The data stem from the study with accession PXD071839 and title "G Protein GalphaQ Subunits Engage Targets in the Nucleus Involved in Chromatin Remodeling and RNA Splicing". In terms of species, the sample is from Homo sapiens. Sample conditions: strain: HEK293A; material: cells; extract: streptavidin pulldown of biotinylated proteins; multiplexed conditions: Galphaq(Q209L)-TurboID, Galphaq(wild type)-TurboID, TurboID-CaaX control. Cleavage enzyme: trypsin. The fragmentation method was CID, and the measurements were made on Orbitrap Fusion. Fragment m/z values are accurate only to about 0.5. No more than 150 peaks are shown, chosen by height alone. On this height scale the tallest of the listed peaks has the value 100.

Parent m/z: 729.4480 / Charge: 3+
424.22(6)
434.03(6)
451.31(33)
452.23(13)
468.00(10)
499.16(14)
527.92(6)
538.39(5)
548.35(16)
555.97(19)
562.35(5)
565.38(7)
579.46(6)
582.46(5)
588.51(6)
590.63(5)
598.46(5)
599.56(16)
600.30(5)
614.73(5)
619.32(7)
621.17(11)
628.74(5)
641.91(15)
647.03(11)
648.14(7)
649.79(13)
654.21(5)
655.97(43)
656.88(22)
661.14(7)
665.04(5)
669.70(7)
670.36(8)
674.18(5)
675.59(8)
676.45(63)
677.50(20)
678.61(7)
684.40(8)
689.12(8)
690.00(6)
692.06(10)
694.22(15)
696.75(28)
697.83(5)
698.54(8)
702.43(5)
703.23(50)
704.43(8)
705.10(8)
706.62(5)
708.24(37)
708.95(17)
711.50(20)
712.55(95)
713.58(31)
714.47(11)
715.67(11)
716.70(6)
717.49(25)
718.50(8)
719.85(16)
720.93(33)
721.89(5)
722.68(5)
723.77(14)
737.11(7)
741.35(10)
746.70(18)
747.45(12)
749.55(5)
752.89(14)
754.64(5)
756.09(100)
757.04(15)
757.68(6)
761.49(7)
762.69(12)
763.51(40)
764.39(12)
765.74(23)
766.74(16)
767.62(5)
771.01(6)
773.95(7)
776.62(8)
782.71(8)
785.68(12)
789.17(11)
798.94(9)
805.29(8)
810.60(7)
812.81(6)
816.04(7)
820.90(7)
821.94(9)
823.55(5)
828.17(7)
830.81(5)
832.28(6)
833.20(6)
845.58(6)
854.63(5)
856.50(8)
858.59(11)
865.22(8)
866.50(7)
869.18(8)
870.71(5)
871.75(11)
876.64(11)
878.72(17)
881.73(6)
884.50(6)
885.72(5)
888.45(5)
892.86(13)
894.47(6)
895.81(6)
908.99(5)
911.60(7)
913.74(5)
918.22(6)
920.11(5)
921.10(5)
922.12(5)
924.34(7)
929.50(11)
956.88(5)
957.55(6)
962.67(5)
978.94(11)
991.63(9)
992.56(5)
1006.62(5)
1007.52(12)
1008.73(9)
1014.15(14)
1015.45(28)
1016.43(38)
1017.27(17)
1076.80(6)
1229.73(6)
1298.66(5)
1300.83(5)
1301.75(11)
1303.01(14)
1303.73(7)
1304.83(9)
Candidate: [+304.2071]-K[+304.2071]EMISLLSPQK[+304.2071]
Probability correct: 0.99
PTMs: a TMTpro tag on the N-terminus, a TMTpro tag on K1 and a TMTpro tag on K11; Chemical formula: C80[13C]21H175N17[15N]6O26S; Calculated monoisotopic mass: 2185.3326 Da; Precursor error: -4.8 ppm; Share of listed intensity explained: 27%; Backbone bonds with an ion: 8 of 10; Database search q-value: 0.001; Protein match: Afadin- and alpha-actinin-binding protein (SSX2IP, Q9Y2D8); Protein positions: 286-296
Explained peaks: 451.31 y1, 452.23 y1 iso1, 555.97 b4 2+, 579.46 y2, 599.56 b5 2+, 655.97 b6 2+, 676.45 y3, 677.50 y3 iso1, 712.55 b7 2+, 723.77 prec-H2O 3+, 756.09 b8 2+, 763.51 y4, 764.39 y4 iso1, 866.50 b2, 876.64 y5, 1076.80 y7